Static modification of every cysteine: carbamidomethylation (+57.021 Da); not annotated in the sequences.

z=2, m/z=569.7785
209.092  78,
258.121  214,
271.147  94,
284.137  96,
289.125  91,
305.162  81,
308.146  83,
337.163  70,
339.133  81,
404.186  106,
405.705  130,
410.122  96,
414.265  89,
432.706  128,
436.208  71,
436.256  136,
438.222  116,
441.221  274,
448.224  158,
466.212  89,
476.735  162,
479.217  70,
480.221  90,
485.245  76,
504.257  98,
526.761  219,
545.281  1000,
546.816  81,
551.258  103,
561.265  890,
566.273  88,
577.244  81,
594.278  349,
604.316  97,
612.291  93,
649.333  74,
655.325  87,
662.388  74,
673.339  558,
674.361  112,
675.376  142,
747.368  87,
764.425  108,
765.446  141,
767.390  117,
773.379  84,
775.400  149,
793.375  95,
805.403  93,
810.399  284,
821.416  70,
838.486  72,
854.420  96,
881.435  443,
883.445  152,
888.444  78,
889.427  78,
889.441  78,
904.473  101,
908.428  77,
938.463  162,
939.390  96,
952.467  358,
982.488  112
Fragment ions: {"258.121": "b2", "284.137": "int(PW)", "289.125": "b5-NH3^2+", "337.163": "b6-H2O^2+", "405.705": "y6^2+", "432.706": "y7-NH3^2+", "438.222": "a4", "441.221": "y7^2+", "448.224": "y3", "466.212": "b4", "476.735": "y8^2+", "545.281": "y4", "561.265": "prec-NH3^2+", "577.244": "b5-NH3", "594.278": "b5", "655.325": "y5-H2O", "673.339": "y5", "793.375": "y6-NH3", "810.399": "y6", "881.435": "y7", "952.467": "y8"}
Proposed sequence: WAAHQPWSR (0.99)
Modifications: none
Formula: C53H71N17O12
Explained intensity: 57%
Cleavages seen: 6 of 8
Source protein: Bone marrow proteoglycan (PRG2, P13727)
Protein positions: 185-193
Organism: Homo sapiens
Measured neutral mass: 1137.542 Da

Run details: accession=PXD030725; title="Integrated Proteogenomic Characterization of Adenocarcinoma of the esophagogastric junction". Sample origin: Homo sapiens. Sample details: material: esophagogastric junction tissue. The proteins underwent trypsin digestion. The mass spectrometer was autoflex.